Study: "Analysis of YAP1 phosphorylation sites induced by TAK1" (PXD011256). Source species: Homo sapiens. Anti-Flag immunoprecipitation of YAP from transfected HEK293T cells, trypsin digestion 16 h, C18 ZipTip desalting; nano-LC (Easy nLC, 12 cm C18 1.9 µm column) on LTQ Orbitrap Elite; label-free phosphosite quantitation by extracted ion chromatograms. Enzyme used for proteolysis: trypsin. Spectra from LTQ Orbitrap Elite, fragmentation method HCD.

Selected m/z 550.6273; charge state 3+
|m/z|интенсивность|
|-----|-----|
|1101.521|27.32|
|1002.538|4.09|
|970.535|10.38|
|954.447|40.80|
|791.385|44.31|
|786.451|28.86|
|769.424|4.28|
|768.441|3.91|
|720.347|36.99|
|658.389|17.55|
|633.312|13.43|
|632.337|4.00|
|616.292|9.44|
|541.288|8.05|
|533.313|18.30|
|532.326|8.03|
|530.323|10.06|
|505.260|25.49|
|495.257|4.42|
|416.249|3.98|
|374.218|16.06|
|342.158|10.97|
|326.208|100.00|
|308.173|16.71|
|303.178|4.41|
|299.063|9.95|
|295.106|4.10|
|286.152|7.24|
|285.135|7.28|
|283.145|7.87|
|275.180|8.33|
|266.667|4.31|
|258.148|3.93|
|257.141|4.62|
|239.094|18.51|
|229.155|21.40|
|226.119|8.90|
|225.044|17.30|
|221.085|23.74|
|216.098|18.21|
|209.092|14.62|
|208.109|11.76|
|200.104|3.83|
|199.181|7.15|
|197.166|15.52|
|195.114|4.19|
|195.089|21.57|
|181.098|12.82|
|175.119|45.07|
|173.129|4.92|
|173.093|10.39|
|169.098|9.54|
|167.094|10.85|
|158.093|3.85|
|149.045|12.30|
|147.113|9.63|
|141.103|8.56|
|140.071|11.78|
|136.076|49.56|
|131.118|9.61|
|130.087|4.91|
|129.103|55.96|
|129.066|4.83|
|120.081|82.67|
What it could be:
  KIIGHFYASQMAQR (near certain)
PTMs: none
Molecular formula: C74H116N22O19S
Calculated mass: 1648.8508 Da
Precursor mass error: +5.6 ppm
Cleavage: one end was not made by the enzyme
Order not fixed by the main ion series: K1-H5
Peak identities:
immonium F: 120.081
immonium Y: 136.076
y1-17: 158.093
internal GH-28: 167.094
y1: 175.119
internal GH: 195.089
internal AQ: 200.104
internal SQ: 216.098
internal HF-28: 257.141
b5-17(2+): 266.667
b5(2+): 275.180
internal HF: 285.135
y2-17: 286.152
y2: 303.178
internal IGH: 308.173
internal GHF: 342.158
y3: 374.218
y4: 505.260
b5-17: 532.326
y5-17: 616.292
y5: 633.312
y6: 720.347
y7: 791.385
y8: 954.447
y9: 1101.521